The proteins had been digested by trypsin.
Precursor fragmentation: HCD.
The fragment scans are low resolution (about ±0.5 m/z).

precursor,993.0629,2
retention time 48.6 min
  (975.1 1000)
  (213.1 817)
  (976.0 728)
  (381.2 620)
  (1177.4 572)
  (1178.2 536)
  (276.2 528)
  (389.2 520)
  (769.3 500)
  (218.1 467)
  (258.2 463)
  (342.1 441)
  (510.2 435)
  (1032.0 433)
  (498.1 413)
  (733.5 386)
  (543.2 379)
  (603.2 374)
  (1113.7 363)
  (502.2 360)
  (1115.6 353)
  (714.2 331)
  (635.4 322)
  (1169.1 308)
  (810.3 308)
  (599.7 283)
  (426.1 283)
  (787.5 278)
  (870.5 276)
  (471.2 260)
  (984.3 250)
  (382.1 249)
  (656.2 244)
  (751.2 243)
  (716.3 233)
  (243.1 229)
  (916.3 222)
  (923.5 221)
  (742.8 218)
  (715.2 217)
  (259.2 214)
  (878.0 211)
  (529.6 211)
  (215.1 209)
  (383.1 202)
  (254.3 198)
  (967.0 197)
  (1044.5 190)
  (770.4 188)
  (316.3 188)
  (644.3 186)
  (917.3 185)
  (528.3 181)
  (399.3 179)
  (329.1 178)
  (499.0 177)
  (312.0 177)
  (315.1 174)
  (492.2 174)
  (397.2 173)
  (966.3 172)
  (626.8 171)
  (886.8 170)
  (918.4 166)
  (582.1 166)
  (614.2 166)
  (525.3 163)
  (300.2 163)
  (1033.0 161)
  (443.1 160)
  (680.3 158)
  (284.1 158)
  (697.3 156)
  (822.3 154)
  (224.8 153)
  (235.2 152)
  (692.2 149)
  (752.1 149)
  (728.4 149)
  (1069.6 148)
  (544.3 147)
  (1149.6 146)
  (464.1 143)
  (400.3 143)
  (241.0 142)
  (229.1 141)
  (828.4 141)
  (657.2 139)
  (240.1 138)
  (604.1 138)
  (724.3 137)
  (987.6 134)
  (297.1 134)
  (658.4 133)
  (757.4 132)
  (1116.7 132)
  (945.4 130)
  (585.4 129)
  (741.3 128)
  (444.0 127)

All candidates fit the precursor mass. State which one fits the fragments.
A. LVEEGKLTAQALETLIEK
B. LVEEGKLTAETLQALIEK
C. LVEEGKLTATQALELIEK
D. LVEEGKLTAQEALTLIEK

Chosen: D (LVEEGKLTAQEALTLIEK).

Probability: 99%
Fragment assignments:
213.1  b2
276.2  y2
389.2  y3
769.3  b7
342.1  b3
510.2  b5-H2O
603.2  y5
502.2  y4
1115.6  y10
635.4  b12++
787.5  y7
870.5  b8
471.2  b4
984.3  p-H2O++
656.2  b6
716.3  y6
1044.5  y9
528.3  b5
1069.6  b10
657.2  b6 13C
604.1  y5 13C
1116.7  y10 13C
741.3  a7